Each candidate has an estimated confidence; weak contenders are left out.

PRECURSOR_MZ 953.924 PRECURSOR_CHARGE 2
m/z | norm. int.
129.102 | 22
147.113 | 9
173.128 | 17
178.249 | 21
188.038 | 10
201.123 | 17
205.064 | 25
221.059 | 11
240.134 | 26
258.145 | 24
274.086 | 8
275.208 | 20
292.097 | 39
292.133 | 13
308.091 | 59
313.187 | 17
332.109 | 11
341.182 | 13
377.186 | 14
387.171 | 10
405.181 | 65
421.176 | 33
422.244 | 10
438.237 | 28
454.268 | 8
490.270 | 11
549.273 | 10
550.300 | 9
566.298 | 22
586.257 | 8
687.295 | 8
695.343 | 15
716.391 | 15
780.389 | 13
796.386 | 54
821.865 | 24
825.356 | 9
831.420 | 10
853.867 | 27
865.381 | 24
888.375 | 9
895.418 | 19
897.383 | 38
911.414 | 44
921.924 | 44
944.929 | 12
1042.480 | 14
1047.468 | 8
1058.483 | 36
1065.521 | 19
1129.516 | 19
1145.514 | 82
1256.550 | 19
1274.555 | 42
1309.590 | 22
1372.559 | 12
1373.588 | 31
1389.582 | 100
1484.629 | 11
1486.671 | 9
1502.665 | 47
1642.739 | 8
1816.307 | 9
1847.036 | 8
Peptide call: ISGM(+15.99)IDESFDTEQM(+31.99)KK
Confidence: 0.90
Bonds covered: 15 of 15 | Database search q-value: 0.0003 | Precursor neutral mass: 1905.833 Da | Residues the ladder does not order: none
Peak assignments:
y(11) 1389.582
y(9) 1145.514
b(4) 405.181
y(6) 796.386
y(12) 1502.665
prec-CH4SO++ 921.924
y(7) 911.414
y(10) 1274.555
int(QM(+31.99)) 292.097
y(15)++ 897.383
y(8) 1058.483
y(3) 438.237
y(14)++ 853.867
b(3)-H2O 240.134
int(GM(+15.99)) 205.064
y(15)-CH4SO++ 865.381
y(14)-CH4SO++ 821.865
b(3) 258.145
y(4) 566.298
y(1)-H2O 129.102
y(2) 275.208
y(10)-H2O 1256.550
b(2) 201.123
a(2) 173.128
y(5) 695.343
a(4) 377.186
int(M(+31.99)K) 292.133
b(4)-CH4SO 341.182
y(11)-NH3 1372.559
int(DES) 332.109
b(4)-H2O 387.171
y(4)-NH3 549.273
y(15)-H2O++ 888.375
y(1) 147.113
y(13)++ 825.356
b(5)-CH4SO 454.268
b(10)-CH4SO 1047.468

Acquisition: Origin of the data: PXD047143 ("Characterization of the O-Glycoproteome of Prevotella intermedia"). Taxon: Prevotella intermedia ATCC 25611 = DSM 20706. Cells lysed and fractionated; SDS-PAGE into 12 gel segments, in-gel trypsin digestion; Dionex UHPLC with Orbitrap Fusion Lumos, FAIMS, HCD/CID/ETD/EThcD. The proteins underwent trypsin digestion. Instrument used: Orbitrap Fusion Lumos.